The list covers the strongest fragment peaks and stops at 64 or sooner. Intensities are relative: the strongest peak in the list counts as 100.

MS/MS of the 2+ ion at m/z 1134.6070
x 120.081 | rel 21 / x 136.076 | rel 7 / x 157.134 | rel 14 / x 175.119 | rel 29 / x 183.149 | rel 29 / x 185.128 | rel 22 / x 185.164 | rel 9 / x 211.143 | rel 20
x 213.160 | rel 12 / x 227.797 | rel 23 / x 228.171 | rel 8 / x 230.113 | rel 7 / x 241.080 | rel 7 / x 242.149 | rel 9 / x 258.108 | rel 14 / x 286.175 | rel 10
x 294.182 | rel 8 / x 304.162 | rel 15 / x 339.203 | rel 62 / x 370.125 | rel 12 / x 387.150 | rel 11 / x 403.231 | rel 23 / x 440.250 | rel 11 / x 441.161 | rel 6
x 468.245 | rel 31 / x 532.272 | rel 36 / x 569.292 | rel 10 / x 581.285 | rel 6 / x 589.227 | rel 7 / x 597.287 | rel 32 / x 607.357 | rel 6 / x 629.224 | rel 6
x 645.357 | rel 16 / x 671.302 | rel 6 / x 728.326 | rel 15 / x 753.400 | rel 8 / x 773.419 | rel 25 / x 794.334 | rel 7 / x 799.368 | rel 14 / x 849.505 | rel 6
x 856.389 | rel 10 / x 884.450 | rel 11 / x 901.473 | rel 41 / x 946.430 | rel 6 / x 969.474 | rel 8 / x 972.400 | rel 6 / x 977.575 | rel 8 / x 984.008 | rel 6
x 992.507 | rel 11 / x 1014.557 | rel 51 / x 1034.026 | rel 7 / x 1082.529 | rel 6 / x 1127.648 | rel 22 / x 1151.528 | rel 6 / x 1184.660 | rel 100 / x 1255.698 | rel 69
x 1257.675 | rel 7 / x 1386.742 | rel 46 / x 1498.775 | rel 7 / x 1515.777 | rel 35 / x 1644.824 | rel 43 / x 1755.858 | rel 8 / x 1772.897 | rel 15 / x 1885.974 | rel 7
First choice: ALTPLQEEMAGLLQQIEVER
Certainty: fairly high, 90%
Molecular formula: C98H166N26O33S
Precursor mass error: +7.2 ppm
Matched intensity: 77%
Bonds covered: 18 of 19
Protein match: Large ribosomal subunit protein mL46 (Mrpl46, Q9EQI8)
Location: 60-79
Protein's organism: Mus musculus
Observed mass: 2267.199 Da
Residues whose order the peaks leave open: A1-L2
Peaks accounted for:
y1 +R	175.119
y2 +E	304.162
y3 +V	403.231
y4 +E	532.272
y5 +I	645.357
y6 +Q	773.419
y7 +Q	901.473
y8 +L	1014.557
y9 +L	1127.648
y10 +G	1184.660
y11 +A	1255.698
y12 +M	1386.742
y13 +E	1515.777
y14 +E	1644.824
y15 +Q	1772.897
y16 +L	1885.974
b2 +AL	185.128
b3 +T	286.175
y7-NH3	884.450
y15-NH3	1755.858
y18-NH3^2	1034.026
a2	157.134
int. PL-CO	183.149
int. PL	211.143
int. QE-CO	230.113
int. LQ	242.149
int. QE	258.108
int. PLQ	339.203
int. QEE	387.150
int. TPLQ	440.250
int. PLQE	468.245
int. PLQEE	597.287
int. PLQEEM	728.326

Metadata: The specimen is from Mus musculus. Enzyme: trypsin. Peptides were fragmented with HCD and the spectra were recorded on Orbitrap Exploris 480.